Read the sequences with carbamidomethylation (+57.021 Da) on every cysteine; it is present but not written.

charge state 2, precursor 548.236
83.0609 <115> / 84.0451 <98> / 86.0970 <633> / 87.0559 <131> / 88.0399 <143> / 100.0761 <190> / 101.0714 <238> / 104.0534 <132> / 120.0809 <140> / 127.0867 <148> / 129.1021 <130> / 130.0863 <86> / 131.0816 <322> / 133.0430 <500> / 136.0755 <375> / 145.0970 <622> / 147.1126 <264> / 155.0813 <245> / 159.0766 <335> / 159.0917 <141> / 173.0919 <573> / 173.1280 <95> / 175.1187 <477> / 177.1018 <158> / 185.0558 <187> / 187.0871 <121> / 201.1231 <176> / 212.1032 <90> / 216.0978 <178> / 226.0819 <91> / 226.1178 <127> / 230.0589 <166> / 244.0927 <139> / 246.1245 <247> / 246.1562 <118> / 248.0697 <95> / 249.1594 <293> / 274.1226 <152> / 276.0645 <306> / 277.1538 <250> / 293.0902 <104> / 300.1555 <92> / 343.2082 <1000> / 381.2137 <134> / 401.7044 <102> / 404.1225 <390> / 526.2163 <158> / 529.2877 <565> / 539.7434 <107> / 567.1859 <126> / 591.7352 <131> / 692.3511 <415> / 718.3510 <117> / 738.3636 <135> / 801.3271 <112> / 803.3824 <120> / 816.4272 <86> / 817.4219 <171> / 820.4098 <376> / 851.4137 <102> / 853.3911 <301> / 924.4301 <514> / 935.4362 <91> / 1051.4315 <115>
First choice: CDQYWPAR
Certainty: firm
Chemical formula: C48H66N14O14S
Share of listed intensity explained: 38%
Backbone bonds with an ion: 7 of 7
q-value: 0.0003
Protein: Receptor-type tyrosine-protein phosphatase F (PTPRF, P10586)
Organism: Homo sapiens
Observed mass: 1094.457 Da
Annotated peaks: {"84.0451": "imm(Q-NH3)", "88.0399": "imm(D)", "101.0714": "imm(Q)", "133.0430": "a_1", "136.0755": "imm(Y)", "159.0917": "imm(W)", "175.1187": "y_1", "246.1562": "y_2", "248.0697": "a_2", "276.0645": "b_2", "343.2082": "y_3", "404.1225": "b_3", "529.2877": "y_4", "567.1859": "b_4", "692.3511": "y_5", "803.3824": "y_6-NH3", "820.4098": "y_6", "935.4362": "y_7"}
Looks chimeric with: ATADDELSFK, 2+, precursor 548.76. Ions: y_1 147.1126, b_2 173.0919, y_3 381.2137, y_6 738.3636, y_7 853.3911, y_8 924.4301

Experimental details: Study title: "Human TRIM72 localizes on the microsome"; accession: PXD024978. This sample is of Homo sapiens origin. The study asks which vesicles human TRIM72 binds when it is overexpressed in cells. Strep-tagged human TRIM72 was expressed in HEK293T cells and affinity purified, and the microvesicle-containing size exclusion fraction was profiled by proteomics, followed by gene ontology analysis. There is one run and no group comparison. Experimental condition: strain: HEK293T; material: TRIM72-bound microvesicle fraction (size exclusion chromatography); genotype: overexpression of 2xStrep-tagged human TRIM72; time: 48 h after transfection; extract: streptactin affinity purification and size exclusion fraction, FASP digest. The protein sample was treated with trypsin for digestion. MS/MS on Q Exactive, fragmentation by HCD.